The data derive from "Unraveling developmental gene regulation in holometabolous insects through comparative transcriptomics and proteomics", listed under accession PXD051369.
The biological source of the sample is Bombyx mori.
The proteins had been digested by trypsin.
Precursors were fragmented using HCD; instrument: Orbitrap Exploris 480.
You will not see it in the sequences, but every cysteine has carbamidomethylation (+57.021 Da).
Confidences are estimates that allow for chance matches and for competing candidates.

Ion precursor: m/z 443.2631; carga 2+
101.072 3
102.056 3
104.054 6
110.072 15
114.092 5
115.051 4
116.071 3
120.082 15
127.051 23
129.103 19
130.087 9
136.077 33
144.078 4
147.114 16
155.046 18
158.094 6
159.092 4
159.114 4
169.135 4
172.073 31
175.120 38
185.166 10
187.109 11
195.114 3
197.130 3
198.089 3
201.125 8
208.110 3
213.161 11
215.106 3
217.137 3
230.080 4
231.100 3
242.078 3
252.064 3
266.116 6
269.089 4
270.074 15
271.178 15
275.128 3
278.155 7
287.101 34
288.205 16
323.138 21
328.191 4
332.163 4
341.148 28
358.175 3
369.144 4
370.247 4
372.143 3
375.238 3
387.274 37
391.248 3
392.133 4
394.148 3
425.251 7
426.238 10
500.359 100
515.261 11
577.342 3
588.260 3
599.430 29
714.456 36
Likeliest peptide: GNDVLVLR, probability 0.99
Formula: C38H68N12O12 | Matched intensity: 58% | Backbone bonds with an ion: 6 of 7 | Precursor neutral mass: 884.512 Da
Peak annotations: 500.359 [y4], 175.120 [y1], 387.274 [y3], 714.456 [y6], 287.101 [b3], 172.073 [b2], 599.430 [y5], 155.046 [b2-NH3], 288.205 [y2], 270.074 [b3-NH3], 271.178 [y2-NH3], 187.109 [internal DV-CO], 213.161 [internal VL], 185.166 [internal VL-CO], 158.094 [y1-NH3], 269.089 [b3-H2O], 369.144 [b4-NH3], 230.080 [internal ND], 328.191 [internal DVL], 144.078 [a2], 370.247 [y3-NH3], 215.106 [internal DV]